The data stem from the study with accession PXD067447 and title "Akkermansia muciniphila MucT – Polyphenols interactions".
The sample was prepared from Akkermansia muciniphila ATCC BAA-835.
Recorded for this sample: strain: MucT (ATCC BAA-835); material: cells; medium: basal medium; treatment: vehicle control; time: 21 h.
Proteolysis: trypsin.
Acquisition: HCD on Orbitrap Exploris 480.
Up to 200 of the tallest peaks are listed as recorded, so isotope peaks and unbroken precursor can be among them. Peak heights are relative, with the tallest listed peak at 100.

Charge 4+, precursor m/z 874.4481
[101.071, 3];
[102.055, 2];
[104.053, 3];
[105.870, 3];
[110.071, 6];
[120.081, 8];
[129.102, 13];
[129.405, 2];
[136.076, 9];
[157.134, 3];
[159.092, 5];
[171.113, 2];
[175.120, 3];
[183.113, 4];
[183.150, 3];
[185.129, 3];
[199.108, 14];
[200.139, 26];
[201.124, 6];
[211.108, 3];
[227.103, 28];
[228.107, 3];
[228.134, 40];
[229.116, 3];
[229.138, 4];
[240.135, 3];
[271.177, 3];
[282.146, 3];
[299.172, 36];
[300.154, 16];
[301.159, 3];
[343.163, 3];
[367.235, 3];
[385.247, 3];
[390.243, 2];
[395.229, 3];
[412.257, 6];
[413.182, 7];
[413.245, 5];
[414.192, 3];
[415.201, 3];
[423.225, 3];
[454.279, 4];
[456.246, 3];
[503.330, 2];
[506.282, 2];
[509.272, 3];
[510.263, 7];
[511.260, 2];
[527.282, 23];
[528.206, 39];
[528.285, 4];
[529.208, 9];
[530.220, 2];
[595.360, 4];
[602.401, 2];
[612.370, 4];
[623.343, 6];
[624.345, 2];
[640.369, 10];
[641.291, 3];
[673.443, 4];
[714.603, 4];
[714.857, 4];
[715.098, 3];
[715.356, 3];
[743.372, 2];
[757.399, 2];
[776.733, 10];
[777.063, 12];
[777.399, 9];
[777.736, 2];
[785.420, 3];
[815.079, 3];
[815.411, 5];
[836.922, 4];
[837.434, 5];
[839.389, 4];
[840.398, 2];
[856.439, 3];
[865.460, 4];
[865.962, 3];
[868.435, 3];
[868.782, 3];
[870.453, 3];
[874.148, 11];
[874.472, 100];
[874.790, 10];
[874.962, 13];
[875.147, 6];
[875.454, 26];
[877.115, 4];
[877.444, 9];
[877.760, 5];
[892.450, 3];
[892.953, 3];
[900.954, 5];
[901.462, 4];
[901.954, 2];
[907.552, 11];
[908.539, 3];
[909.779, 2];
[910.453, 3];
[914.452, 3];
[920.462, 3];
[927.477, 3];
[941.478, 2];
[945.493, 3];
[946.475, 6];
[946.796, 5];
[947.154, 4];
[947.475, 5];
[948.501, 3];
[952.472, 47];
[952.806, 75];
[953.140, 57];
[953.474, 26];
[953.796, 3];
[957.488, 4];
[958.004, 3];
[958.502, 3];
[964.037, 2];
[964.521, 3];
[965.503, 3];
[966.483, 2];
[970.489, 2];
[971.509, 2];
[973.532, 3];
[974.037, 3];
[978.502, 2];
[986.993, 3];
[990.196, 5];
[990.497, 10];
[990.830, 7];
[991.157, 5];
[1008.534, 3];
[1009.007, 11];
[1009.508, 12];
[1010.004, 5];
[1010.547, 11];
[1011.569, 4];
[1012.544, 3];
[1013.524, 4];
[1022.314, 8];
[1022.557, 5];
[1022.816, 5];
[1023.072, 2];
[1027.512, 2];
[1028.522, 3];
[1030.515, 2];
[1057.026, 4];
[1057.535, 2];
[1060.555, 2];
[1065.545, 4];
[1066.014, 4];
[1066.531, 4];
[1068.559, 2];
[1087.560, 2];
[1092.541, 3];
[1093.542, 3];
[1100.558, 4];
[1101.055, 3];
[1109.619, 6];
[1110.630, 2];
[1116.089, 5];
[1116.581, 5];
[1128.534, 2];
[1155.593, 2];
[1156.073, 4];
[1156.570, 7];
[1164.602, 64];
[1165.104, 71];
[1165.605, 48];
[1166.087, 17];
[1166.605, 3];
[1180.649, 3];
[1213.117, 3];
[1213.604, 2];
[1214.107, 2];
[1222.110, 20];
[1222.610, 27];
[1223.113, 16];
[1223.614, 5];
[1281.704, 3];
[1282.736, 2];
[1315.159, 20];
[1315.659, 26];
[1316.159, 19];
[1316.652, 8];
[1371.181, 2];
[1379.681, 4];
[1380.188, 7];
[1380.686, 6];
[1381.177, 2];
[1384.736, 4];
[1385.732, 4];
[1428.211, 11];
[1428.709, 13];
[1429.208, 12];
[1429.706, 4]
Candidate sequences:
1) NLALDLPEWDPTLCIQCGKCTAVCPHAVIRSK: 0.90
Mods: none; Elemental formula: C152H248N42O44S4; Mass error: +8.3 ppm; Intensity explained: 66%; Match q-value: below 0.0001; Protein: Pyruvate flavodoxin/ferredoxin oxidoreductase domain protein (Amuc_0799, B2UQ98); Residues: 689-720; Protein's organism: Akkermansia muciniphila; Observed mass: 3493.763 Da
Identified fragments:
ion	m/z
immonium Q	101.071
immonium E	102.055
immonium H	110.071
y1-H2O	129.102
int LA-CO	157.134
immonium W	159.092
int AV	171.113
int LA	185.129
int PT	199.108
a2	200.139
b2-NH3	211.108
int PE	227.103
int PE 13C	228.107
b2	228.134
b2 13C	229.138
a3	271.177
b3-NH3	282.146
b3	299.172
int ALD	300.154
int ALD 13C	301.159
y3	390.243
b4-NH3	395.229
b4	412.257
int PEW	413.182
int PTLC	415.201
y8(2+)	454.279
y4	503.330
b5-H2O	509.272
b5-NH3	510.263
b5	527.282
int PTLCI	528.285
y5	602.401
a6	612.370
b6-NH3	623.343
b6-NH3 13C	624.345
b6	640.369
y6	673.443
y22(3+)	776.733
y22(3+) 13C	777.063
y22(3+) 13C2	777.399
y22(3+) 13C3	777.736
y15(2+)	785.420
y23(3+)	815.079
y23(3+) 13C	815.411
y16(2+)	836.922
y24(3+)	877.115
y24(3+) 13C	877.444
y17-NH3(2+)	892.450
y17-NH3(2+) 13C	892.953
y17(2+)	900.954
y17(2+) 13C	901.462
y8	907.552
y18-H2O(2+)	948.501
y26(3+)	952.472
y26(3+) 13C	952.806
y26(3+) 13C2	953.140
y26(3+) 13C3	953.474
y18(2+)	957.488
y19(2+)	1009.007
y19(2+) 13C	1009.508
y19(2+) 13C2	1010.004
y9	1010.547
y28(3+)	1028.522
y20-NH3(2+)	1057.026
y20-NH3(2+) 13C	1057.535
y20(2+)	1065.545
y10	1109.619
y10 13C	1110.630
y21(2+)	1116.089
y22-H2O(2+)	1155.593
y22-NH3(2+)	1156.073
y22-NH3(2+) 13C	1156.570
y22(2+)	1164.602
y22(2+) 13C	1165.104
y22(2+) 13C2	1165.605
y11	1180.649
y23-H2O(2+)	1213.117
y23-NH3(2+)	1213.604
y23-NH3(2+) 13C	1214.107
y23(2+)	1222.110
y23(2+) 13C	1222.610
y23(2+) 13C2	1223.113
y23(2+) 13C3	1223.614
y12	1281.704
y24(2+)	1315.159
y24(2+) 13C	1315.659
y24(2+) 13C2	1316.159
y24(2+) 13C3	1316.652
y25-NH3(2+)	1371.181
y25(2+)	1379.681
y25(2+) 13C	1380.188
y25(2+) 13C2	1380.686
y25(2+) 13C3	1381.177
y13	1384.736
y13 13C	1385.732
y26(2+)	1428.211
y26(2+) 13C	1428.709
y26(2+) 13C2	1429.208
y26(2+) 13C3	1429.706